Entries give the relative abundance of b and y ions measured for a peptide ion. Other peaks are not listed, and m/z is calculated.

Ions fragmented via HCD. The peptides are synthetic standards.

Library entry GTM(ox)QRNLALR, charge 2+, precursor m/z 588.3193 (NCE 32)
159.076 11 b2
175.119 100 y1
288.203 9 y2
359.240 16 y3
371.738 4 y6^2+
409.203 4 b7^2+
435.767 12 y7^2+
444.721 6 b8^2+
472.324 9 y4
501.263 5 b9^2+
586.367 25 y5
590.271 3 b5
817.398 4 b7
888.436 18 b8
1001.520 26 b9

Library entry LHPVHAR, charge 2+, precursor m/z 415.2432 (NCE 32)
175.119 17 y1
251.150 45 b2
290.172 3 y5^2+
358.701 5 y6^2+
383.215 4 y3
482.283 2 y4
579.336 100 y5

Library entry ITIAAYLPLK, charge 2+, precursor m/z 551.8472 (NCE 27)
147.113 3 y1
215.139 57 b2
260.197 1 y2
328.223 6 b3
352.721 1 y6^2+
357.250 41 y3
388.239 1 y7^2+
399.260 6 b4
444.781 13 y8^2+
470.334 8 y4
495.305 1 y9^2+
633.397 20 y5
704.434 56 y6
746.445 1 b7
775.471 100 y7
843.497 1 b8
888.555 79 y8
989.603 28 y9

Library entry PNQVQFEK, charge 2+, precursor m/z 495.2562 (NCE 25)
147.113 68 y1
212.103 92 b2
276.155 17 y2
340.162 57 b3
423.224 44 y3
439.230 31 b4
446.730 13 y7^2+
551.282 65 y4
567.289 30 b5
650.351 53 y5
714.357 12 b6
778.409 81 y6
843.400 15 b7
892.452 100 y7

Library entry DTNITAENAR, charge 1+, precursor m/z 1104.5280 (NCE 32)
175.119 33 y1
246.156 7 y2
331.125 18 b3
360.199 27 y3
444.209 14 b4
489.242 3 y4
545.257 8 b5
560.279 7 y5
616.294 4 b6
661.326 5 y6
745.336 7 b7
774.410 3 y7
859.379 4 b8
888.453 4 y8
930.416 6 b9
989.501 100 y9

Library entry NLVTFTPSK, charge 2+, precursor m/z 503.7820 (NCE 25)
147.113 1 y1
228.134 45 b2
234.145 1 y2
327.203 28 b3
331.198 15 y3
340.684 1 y6^2+
390.219 2 y7^2+
428.250 3 b4
432.245 6 y4
446.761 1 y8^2+
579.314 12 y5
676.366 1 b6
680.361 79 y6
779.430 100 y7
892.514 1 y8

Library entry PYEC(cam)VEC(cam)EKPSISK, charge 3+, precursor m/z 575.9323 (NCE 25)
147.113 10 y1
234.145 14 y2
261.123 24 b2
266.160 1 y5^2+
330.208 2 y6^2+
347.229 1 y3
390.166 11 b3
394.729 1 y7^2+
434.261 1 y4
474.745 9 y8^2+
531.314 27 y5
539.266 6 y9^2+
550.197 8 b4
588.800 8 y10^2+
646.768 1 b10^2+
649.265 8 b5
659.409 7 y6
668.815 36 y11^2+
690.284 2 b11^2+
733.337 100 y12^2+
746.826 3 b12^2+
778.308 9 b6
788.451 5 y7
790.342 4 b13^2+
814.868 84 y13^2+
938.338 2 b7
948.482 10 y8
1067.381 5 b8
1077.525 7 y9
1176.593 3 y10
1195.476 1 b9
1336.624 1 y11

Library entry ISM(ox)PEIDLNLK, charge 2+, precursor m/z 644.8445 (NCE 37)
147.113 17 y1
201.123 13 b2
260.197 14 y2
348.159 3 b3
358.221 1 y6^2+
374.240 26 y3
471.269 23 y8^2+
487.324 32 y4
544.786 3 y9^2+
574.254 1 b5
602.351 26 y5
715.435 25 y6
844.477 15 y7
941.530 100 y8
1088.566 2 y9
1175.598 2 y10

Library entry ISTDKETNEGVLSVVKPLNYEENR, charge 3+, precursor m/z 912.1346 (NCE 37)
175.119 6 y1
201.123 10 b2
289.162 12 y2
417.198 2 b4
418.204 6 y3
509.738 1 b9^2+
517.749 4 y8^2+
538.249 5 b10^2+
545.293 2 b5
547.247 4 y4
581.796 7 y9^2+
587.783 3 b11^2+
674.336 5 b6
687.841 1 b13^2+
710.310 5 y5
775.383 3 b7
780.923 1 y13^2+
824.353 12 y6
858.968 1 y15^2+
889.426 2 b8
923.489 1 y16^2+
937.437 9 y7
980.510 1 y17^2+
1018.469 6 b9
1031.034 2 y18^2+
1034.490 100 y8
1075.490 10 b10
1095.556 2 y19^2+
1159.603 1 y20^2+
1162.585 22 y9
1174.559 7 b11
1261.654 19 y10
1360.722 5 y11
1374.675 1 b13
1447.754 10 y12
1560.838 5 y13
1716.928 1 y15

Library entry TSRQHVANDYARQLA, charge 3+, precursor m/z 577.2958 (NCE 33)
203.139 5 y2
305.656 88 b5^2+
355.191 61 b6^2+
390.709 56 b7^2+
447.731 18 b8^2+
473.247 7 b4
487.299 7 y4
505.244 35 b9^2+
558.336 27 y5
610.306 100 b5
700.345 10 b12^2+
709.374 10 b6
721.399 34 y6
764.374 14 b13^2+
780.411 9 b7
836.426 19 y7
950.469 55 y8
1021.506 55 y9